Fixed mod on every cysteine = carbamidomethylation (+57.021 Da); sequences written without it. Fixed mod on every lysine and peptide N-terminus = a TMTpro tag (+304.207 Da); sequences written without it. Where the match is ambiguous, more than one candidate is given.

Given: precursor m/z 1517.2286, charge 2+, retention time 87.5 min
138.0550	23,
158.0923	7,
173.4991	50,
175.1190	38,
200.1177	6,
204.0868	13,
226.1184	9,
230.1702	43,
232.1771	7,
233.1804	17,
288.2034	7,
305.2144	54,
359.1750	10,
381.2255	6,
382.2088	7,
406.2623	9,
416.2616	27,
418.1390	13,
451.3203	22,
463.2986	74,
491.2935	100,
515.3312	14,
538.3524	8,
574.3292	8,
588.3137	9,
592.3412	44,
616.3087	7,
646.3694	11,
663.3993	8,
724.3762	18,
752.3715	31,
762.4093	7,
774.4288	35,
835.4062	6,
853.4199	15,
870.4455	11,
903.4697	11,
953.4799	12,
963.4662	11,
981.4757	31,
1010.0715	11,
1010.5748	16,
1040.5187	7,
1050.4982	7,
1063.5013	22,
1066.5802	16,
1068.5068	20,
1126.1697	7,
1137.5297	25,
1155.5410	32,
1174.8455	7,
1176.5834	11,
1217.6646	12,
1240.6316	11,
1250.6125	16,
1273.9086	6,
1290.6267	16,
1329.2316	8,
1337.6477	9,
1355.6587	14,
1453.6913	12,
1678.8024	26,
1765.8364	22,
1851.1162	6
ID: WTCTQSSISPQYNICEQMVQIR
Estimated confidence: confident
Formula: C123[13C]7H206N34[15N]2O41S3 | Error: -1.7 ppm | Intensity explained: 71% | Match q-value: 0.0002 | Source protein: Cytoplasmic FMR1-interacting protein (Cyfip2, A0A0G2JT63) | Position in protein: 332-353 | Measured neutral mass: 3032.443 Da | Order not fixed by the main ion series: P10-Q11
Identified fragments:
* 175.12 = y1
* 288.20 = y2
* 416.26 = y3
* 515.33 = y4
* 646.37 = y5
* 774.43 = y6
* 903.47 = y7
* 1063.50 = y8
* 1176.58 = y9
* 1290.63 = y10
* 1453.69 = y11
* 1678.80 = y13
* 1765.84 = y14
* 491.29 = b1
* 592.34 = b2
* 752.37 = b3
* 853.42 = b4
* 981.48 = b5
* 1068.51 = b6
* 1155.54 = b7
* 1355.66 = b9
* 158.09 = y1-NH3
* 574.33 = b2-H2O
* 835.41 = b4-H2O
* 963.47 = b5-H2O
* 1050.50 = b6-H2O
* 1137.53 = b7-H2O
* 1250.61 = b8-H2O
* 1337.65 = b9-H2O
* 463.30 = a1
* 724.38 = a3
* 953.48 = a5
* 1040.52 = a6
* 226.12 = int. PQ
* 359.18 = int. QMV
* 418.14 = int. CEQ
* 616.31 = int. PQYNI
* 305.21 = whole tag

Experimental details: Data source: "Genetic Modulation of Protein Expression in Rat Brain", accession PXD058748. The sample was obtained from Rattus norvegicus. Sample details: material: whole brain. Cleaved with trypsin. Acquisition details: instrument Orbitrap Fusion, fragmentation HCD.